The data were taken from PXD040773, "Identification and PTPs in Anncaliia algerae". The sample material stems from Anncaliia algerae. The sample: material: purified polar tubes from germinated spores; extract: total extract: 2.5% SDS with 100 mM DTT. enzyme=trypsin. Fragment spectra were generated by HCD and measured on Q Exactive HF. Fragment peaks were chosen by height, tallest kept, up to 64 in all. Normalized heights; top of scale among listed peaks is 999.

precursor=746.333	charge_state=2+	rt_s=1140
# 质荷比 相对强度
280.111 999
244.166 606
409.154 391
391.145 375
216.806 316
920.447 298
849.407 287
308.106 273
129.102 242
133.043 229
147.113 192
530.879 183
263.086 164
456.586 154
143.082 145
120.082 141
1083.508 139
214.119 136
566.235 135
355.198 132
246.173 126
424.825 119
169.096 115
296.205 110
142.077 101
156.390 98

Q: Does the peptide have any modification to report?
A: Yes: carbamidomethylation on C1.

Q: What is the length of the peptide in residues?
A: Peptide length = 12 residues.

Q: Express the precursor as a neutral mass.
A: The m/z less the proton mass (1.00728), all multiplied by 2, is 1490.651 Da.

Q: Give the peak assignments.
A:
* 147.113 = y1 +K
* 244.166 = y2 +P
* 849.407 = y7
* 920.447 = y8 +A
* 1083.508 = y9 +Y
* 308.106 = b2 +C(+57.02)F
* 409.154 = b3 +T
* 129.102 = y1-H2O
* 355.198 = y3-NH3
* 391.145 = b3-H2O
* 133.043 = a1
* 280.111 = a2
* 120.082 = immonium F

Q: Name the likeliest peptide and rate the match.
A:
  C(+57.02)FTYAGYEQQPK (confidence 0.99)

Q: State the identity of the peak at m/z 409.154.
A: The ion b3 gives the peak at m/z 409.154; it corresponds to the first 3 residues (CFT), charge 1+.

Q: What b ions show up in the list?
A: b2 and b3.